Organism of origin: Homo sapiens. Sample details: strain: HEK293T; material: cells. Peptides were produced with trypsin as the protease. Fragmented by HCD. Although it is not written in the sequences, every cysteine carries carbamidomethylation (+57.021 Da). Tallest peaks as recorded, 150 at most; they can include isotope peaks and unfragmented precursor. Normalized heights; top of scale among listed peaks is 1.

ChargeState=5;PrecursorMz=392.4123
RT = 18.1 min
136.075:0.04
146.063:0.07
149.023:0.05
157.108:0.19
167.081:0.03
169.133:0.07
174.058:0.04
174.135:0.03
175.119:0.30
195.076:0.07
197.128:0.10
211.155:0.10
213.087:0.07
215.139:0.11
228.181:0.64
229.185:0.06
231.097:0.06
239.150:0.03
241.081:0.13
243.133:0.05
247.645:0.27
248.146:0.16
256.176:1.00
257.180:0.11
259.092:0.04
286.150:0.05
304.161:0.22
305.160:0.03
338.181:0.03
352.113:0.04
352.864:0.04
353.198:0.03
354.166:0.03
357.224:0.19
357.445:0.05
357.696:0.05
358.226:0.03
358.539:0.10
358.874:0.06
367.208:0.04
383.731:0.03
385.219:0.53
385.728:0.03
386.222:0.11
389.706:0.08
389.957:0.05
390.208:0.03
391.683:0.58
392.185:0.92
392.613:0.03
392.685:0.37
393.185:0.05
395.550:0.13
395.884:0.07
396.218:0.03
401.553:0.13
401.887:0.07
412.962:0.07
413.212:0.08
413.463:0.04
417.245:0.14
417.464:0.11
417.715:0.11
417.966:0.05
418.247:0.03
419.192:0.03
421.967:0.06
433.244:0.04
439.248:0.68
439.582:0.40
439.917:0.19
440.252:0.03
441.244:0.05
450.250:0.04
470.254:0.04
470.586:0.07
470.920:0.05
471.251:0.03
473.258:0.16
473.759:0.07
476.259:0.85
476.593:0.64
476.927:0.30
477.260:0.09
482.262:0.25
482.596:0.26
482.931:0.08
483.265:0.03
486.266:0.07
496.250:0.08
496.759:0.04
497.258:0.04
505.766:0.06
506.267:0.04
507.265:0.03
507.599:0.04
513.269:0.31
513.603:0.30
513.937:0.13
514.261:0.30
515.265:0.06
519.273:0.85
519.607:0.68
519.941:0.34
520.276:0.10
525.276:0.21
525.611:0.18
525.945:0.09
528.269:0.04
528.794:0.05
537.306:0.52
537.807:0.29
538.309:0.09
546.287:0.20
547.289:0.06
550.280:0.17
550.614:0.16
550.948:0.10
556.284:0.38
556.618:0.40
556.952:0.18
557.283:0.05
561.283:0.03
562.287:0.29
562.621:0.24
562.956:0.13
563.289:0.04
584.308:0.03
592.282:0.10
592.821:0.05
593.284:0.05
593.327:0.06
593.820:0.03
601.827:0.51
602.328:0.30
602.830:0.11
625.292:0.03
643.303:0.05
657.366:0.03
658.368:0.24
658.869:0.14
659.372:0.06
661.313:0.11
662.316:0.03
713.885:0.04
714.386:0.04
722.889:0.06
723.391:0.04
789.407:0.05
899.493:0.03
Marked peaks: {"157.108": "y1-H2O", "175.119": "y1", "215.139": "internal-EL-CO", "228.181": "a2", "229.185": "a2 13C", "231.097": "internal-EE-CO", "239.150": "b2-NH3", "241.081": "internal-EE-H2O", "243.133": "internal-EL", "256.176": "b2", "257.180": "b2 13C", "259.092": "internal-EE", "286.150": "y2-H2O", "304.161": "y2", "357.224": "a3", "358.226": "a3 13C", "358.539": "y8³⁺", "358.874": "y8³⁺ 13C", "367.208": "b3-H2O", "385.219": "b3", "386.222": "b3 13C", "401.553": "y9³⁺", "401.887": "y9³⁺ 13C", "417.245": "y3", "433.244": "b10³⁺", "439.248": "y10³⁺", "439.582": "y10³⁺ 13C", "439.917": "y10³⁺ 13C2", "440.252": "y10³⁺ 13C3", "473.258": "y7²⁺", "473.759": "y7²⁺ 13C", "482.262": "y11³⁺", "482.596": "y11³⁺ 13C", "482.931": "y11³⁺ 13C2", "483.265": "y11³⁺ 13C3", "486.266": "a4", "496.250": "b4-H2O", "497.258": "b4-H2O 13C", "514.261": "b4", "515.265": "b4 13C", "525.276": "y12³⁺", "525.611": "y12³⁺ 13C", "525.945": "y12³⁺ 13C2", "528.794": "y8-NH3²⁺", "537.306": "y8²⁺", "537.807": "y8²⁺ 13C", "538.309": "y8²⁺ 13C2", "546.287": "y4", "547.289": "y4 13C", "592.821": "y9-H2O²⁺", "593.327": "y9-H2O²⁺ 13C", "601.827": "y9²⁺", "602.328": "y9²⁺ 13C", "602.830": "y9²⁺ 13C2", "625.292": "b5-H2O", "643.303": "b5", "658.368": "y10²⁺", "658.869": "y10²⁺ 13C", "659.372": "y10²⁺ 13C2", "661.313": "y5", "662.316": "y5 13C", "713.885": "y11-H2O²⁺", "714.386": "y11-H2O²⁺ 13C", "722.889": "y11²⁺", "723.391": "y11²⁺ 13C", "789.407": "y6"}
Proposed sequence: RVEEELEKRKDEIER
P(correct): 99%
Mods: none
Molecular formula: C81H140N26O30
Mass error: +1.1 ppm
Source protein: Arginine and glutamate-rich protein 1 (ARGLU1, Q9NWB6)
Location: 141-155
Organism: Homo sapiens
Precursor neutral mass: 1957.025 Da